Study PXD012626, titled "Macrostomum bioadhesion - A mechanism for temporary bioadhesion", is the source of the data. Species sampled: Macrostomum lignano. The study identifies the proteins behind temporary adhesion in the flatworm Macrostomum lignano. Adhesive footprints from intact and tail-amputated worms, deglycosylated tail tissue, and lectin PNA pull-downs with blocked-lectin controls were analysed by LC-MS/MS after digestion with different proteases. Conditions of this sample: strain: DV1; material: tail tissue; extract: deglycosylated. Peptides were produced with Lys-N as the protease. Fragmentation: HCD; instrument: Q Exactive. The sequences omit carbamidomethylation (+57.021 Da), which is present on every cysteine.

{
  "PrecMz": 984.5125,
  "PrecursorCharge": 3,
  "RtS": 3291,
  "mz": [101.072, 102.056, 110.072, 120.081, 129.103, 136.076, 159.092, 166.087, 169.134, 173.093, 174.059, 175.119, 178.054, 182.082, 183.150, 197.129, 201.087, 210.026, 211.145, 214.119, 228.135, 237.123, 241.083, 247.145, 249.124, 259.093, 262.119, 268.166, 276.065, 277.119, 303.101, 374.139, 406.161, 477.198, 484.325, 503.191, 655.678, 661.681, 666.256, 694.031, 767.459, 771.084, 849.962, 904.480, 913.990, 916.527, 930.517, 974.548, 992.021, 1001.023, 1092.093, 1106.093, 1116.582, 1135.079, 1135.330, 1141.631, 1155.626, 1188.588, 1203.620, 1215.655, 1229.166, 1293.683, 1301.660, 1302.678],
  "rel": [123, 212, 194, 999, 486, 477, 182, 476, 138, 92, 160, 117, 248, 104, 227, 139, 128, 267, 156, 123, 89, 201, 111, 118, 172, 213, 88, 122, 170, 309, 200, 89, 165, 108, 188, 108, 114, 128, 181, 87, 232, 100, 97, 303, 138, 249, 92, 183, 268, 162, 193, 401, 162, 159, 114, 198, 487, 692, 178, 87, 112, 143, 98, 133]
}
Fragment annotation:
immonium F 120.081
b21++ 1155.626
y1 166.087
b20++ 1106.093
b18-H2O++ 992.021
immonium E 102.056
y2 237.123
int(FEE) 406.161
b18++ 1001.023
b23++ 1293.683
b16++ 913.990
y23-NH3++ 1302.678
immonium Q 101.072
b22++ 1229.166
y4-H2O 477.198
b15++ 849.962
Match: KDSGRDLVRLTESQLQSSPIVFEEAF (prob. 90%)
Formula: C129H207N35O44 | Precursor mass error: +4.1 ppm | Share of listed intensity explained: 33% | Cleavages seen: 9 of 25 | Order not fixed by the main ion series: K1-L15, P19-I20